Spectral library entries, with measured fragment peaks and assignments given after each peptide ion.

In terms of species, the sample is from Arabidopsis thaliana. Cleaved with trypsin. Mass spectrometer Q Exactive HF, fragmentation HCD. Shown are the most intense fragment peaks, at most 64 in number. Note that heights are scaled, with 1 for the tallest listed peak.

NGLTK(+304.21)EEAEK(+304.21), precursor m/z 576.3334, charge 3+
102.055[0.241] immonium E
110.072[0.517]
112.087[0.079]
115.087[0.074]
136.076[0.179]
143.118[0.090]
144.077[0.182] a2
158.092[0.122]
172.072[0.635] b2
175.119[0.469]
194.648[0.090]
201.087[0.068]
226.119[0.102]
230.096[0.071]
230.171[0.489]
232.140[0.086]
232.177[0.108]
240.135[0.081]
259.093[0.073]
268.129[0.121] b3-NH3
281.161[0.068]
285.156[0.320] b3
305.214[0.720] whole tag
350.147[0.084]
351.167[0.097]
369.176[0.076] b4-NH3
376.252[0.065]
386.202[0.070] b4
387.697[0.084]
388.288[0.805]
405.314[0.101]
420.242[0.081]
434.258[0.080]
451.320[1.000] y1
461.304[0.153]
471.231[0.096]
477.262[0.100]
516.347[0.216]
522.357[0.081]
534.358[0.171]
545.315[0.116]
561.797[0.101]
562.352[0.234] y2-H2O
567.292[0.076]
580.362[0.343] y2
609.387[0.130]
651.399[0.509] y3
663.399[0.129] int. TK(+304.21)E
671.397[0.098] y6++
673.398[0.135]
674.401[0.287]
691.399[0.067] int. K(+304.21)EE
721.922[0.114] y7++
762.431[0.077] y4-H2O
780.441[0.163] y4
792.440[0.083] int. TK(+304.21)EE
909.487[0.095] y5
978.520[0.075]
990.514[0.073]
991.524[0.140]
992.529[0.148]
993.536[0.230]
994.536[0.294]
995.536[0.454]
Confidence: 99%